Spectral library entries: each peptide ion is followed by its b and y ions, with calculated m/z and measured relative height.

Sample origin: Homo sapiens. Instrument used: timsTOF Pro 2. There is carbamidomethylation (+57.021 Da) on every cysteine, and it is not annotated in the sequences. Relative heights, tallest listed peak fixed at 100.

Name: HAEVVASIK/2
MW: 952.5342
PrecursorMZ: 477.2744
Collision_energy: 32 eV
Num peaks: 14
209.103 11 b(2)
260.197 5 y(2)
338.146 59 b(3)
347.229 40 y(3)
418.266 17 y(4)
437.214 100 b(4)
517.334 17 y(5)
536.283 61 b(5)
607.320 47 b(6)
616.403 20 y(6)
694.352 48 b(7)
745.445 26 y(7)
807.436 1 b(8)
816.483 36 y(8)

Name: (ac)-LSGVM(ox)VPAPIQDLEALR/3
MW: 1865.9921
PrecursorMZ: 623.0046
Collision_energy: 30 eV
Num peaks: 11
301.187 43 y(5)^2
359.240 40 y(3)
488.283 70 y(4)
527.798 24 y(9)^2
601.367 26 y(5)
611.843 85 y(11)^2
716.394 42 y(6)
844.452 100 y(7)
856.456 39 y(16)^2
957.536 11 y(8)
1125.626 47 y(10)

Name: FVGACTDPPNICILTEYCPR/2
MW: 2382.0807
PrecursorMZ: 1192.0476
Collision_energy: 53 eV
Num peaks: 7
272.172 99 y(2)
751.308 27 b(7)
825.356 38 y(6)
1059.456 100 b(10)
1172.541 39 b(11)
1211.555 44 y(9)
1632.787 48 y(13)